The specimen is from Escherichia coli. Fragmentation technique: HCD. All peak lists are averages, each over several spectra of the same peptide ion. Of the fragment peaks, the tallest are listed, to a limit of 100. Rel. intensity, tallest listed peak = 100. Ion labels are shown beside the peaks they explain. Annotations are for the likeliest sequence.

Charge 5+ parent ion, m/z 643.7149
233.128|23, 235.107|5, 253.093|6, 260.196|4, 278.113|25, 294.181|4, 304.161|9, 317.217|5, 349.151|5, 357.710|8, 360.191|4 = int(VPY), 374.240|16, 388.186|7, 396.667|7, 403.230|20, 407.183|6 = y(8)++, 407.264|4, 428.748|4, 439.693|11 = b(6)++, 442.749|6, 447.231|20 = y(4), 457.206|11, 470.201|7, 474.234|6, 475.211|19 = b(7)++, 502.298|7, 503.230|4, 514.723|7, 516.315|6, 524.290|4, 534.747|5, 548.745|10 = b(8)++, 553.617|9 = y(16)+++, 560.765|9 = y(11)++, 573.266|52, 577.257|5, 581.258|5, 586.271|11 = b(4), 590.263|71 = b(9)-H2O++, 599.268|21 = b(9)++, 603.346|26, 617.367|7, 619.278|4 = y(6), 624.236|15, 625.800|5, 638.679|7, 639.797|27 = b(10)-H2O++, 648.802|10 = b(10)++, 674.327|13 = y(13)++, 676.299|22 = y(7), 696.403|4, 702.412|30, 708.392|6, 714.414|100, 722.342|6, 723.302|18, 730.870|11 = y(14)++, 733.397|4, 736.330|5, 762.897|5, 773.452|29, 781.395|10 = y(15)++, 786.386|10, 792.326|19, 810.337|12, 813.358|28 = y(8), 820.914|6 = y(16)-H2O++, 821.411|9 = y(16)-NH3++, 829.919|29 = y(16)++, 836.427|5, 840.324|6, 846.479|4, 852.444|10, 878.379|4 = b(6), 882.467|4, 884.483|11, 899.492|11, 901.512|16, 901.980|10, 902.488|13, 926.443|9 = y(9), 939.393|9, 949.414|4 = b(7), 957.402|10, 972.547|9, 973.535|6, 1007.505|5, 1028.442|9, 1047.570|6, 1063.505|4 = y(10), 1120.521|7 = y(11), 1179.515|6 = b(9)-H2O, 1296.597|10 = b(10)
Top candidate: ERYHYEAFTVPYPTLNLGHIHGGDASNR (prob. 99%)
Mods: none; Calculated mass: 3213.5380 Da; Matched intensity: 36%; Cleavages seen: 17 of 27; Protein: Acetylornithine deacetylase (argE, P23908); Location: 225-252; Organism: Escherichia coli; Stretches of unproven order: E1-H4, Y5-E6, P11-Y12, N16-L17, G23-D24, A25-R28